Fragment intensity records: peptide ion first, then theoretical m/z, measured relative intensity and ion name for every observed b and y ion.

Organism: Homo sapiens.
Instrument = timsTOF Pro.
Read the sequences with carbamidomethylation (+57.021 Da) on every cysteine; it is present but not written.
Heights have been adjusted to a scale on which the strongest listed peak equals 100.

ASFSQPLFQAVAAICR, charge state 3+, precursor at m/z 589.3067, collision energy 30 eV
306.14;89.1 [b3]
448.23;86.7 [y3]
519.27;83.6 [y4]
590.31;57.8 [y5]
623.34;15.6 [y11²⁺]
689.38;57.8 [y6]
731.37;65.6 [b7]
760.41;53.9 [y7]
888.47;100.0 [y8]
1006.50;48.4 [b9]
1035.54;90.6 [y9]

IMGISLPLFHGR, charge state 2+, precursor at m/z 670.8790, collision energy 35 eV
302.15;68.2 [b3]
369.20;57.5 [y3]
502.27;83.2 [b5]
516.27;31.0 [y4]
615.35;53.1 [b6]
629.35;56.6 [y5]
712.41;77.9 [b7]
726.40;100.0 [y6]
839.49;89.4 [y7]
926.52;86.7 [y8]
1096.63;62.8 [y10]
1227.67;42.5 [y11]

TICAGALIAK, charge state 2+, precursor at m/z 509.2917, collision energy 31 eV
331.23;49.6 [y3]
375.17;40.7 [b3]
444.32;39.5 [y4]
572.38;100.0 [y6]
643.41;26.4 [y7]
803.44;43.0 [y8]

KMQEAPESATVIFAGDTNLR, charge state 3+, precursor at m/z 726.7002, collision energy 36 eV
402.25;34.4 [y3]
503.29;53.5 [y4]
588.28;42.8 [b5]
618.32;99.1 [y5]
675.34;87.0 [y6]
685.33;47.9 [b6]
746.38;52.5 [y7]
747.38;19.5 [y14²⁺]
752.38;54.4 [b14²⁺]
814.38;61.4 [b7]
893.45;100.0 [y8]
901.41;4.7 [b8]
972.45;40.0 [b9]
1006.53;38.1 [y9]
1073.49;36.7 [b10]
1105.60;55.8 [y10]
1172.56;29.8 [b11]
1285.65;20.5 [b12]

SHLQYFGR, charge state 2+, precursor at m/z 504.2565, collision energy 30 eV
225.10;22.3 [b2]
338.18;41.9 [b3]
379.21;31.9 [y3]
466.24;36.5 [b4]
542.27;22.3 [y4]
670.33;89.6 [y5]
776.37;11.5 [b6]
783.41;100.0 [y6]
833.39;25.8 [b7]
920.47;31.5 [y7]

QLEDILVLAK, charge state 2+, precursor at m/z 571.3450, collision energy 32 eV
218.15;49.5 [y2]
331.23;43.1 [y3]
430.30;26.0 [y4]
543.39;77.9 [y5]
656.47;38.7 [y6]
771.50;100.0 [y7]
900.54;31.4 [y8]
1013.62;23.5 [y9]

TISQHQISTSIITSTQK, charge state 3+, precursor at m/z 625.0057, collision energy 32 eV
376.22;28.1 [y3]
395.74;29.3 [y7²⁺]
430.23;30.2 [b4]
463.25;42.9 [y4]
498.76;13.9 [b9²⁺]
542.28;26.3 [b10²⁺]
564.30;100.0 [y5]
567.29;25.7 [b5]
655.36;26.0 [b12²⁺]
677.38;32.6 [y6]
695.35;20.5 [b6]
722.39;26.3 [y13²⁺]
790.47;49.9 [y7]
808.43;29.6 [b7]
829.94;51.7 [y15²⁺]
877.50;21.1 [y8]
895.46;13.3 [b8]
978.55;21.8 [y9]
996.51;9.1 [b9]
1065.58;20.5 [y10]
1083.54;19.9 [b10]
1178.66;26.0 [y11]
1196.63;20.2 [b11]
1306.72;10.6 [y12]
1443.78;20.8 [y13]

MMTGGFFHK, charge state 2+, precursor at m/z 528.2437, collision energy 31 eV
263.09;100.0 [b2]
431.24;68.7 [y3]
635.33;47.0 [y5]
692.35;42.2 [y6]
793.40;48.8 [y7]
924.44;66.3 [y8]